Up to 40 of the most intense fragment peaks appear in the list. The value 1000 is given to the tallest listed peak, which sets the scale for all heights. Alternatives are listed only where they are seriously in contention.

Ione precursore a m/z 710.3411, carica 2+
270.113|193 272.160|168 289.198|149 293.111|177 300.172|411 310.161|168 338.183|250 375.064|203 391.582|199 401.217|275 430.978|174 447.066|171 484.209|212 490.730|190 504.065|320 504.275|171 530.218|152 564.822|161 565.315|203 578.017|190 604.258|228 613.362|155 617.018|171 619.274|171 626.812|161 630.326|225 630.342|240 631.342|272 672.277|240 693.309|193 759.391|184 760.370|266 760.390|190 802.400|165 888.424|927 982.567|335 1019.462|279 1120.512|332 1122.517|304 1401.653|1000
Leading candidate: WLTMEEPTWAR (99%)
Mods: none | Matched intensity: 26% | Bonds covered: 5 of 10 | From protein: Fe-S cluster assembly protein SufB (BruAb1_0940, Q57DI0) | Organism: Brucella abortus | Neutral mass: 1418.668 Da | Order not shown by the fragments: W1-L2, P7-R11
Peak assignments:
270.113|193[unassigned] 272.160|168[unassigned] 289.198|149[unassigned] 293.111|177[unassigned] 300.172|411[b2] 310.161|168[unassigned] 338.183|250[unassigned] 375.064|203[unassigned] 391.582|199[unassigned] 401.217|275[b3] 430.978|174[unassigned] 447.066|171[unassigned] 484.209|212[unassigned] 490.730|190[unassigned] 504.065|320[unassigned] 504.275|171[unassigned] 530.218|152[unassigned] 564.822|161[unassigned] 565.315|203[unassigned] 578.017|190[unassigned] 604.258|228[unassigned] 613.362|155[unassigned] 617.018|171[unassigned] 619.274|171[unassigned] 626.812|161[unassigned] 630.326|225[unassigned] 630.342|240[y5] 631.342|272[unassigned] 672.277|240[unassigned] 693.309|193[unassigned] 759.391|184[y6] 760.370|266[unassigned] 760.390|190[unassigned] 802.400|165[unassigned] 888.424|927[y7] 982.567|335[unassigned] 1019.462|279[y8] 1120.512|332[y9] 1122.517|304[unassigned] 1401.653|1000[unassigned]

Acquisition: Sample species: Brucella abortus. Recorded for this sample: material: cell lysate; extract: Strep-tag affinity pull-down of MpcA (MagStrep XT beads). The digesting enzyme was trypsin. Note that the instrument was timsTOF Pro.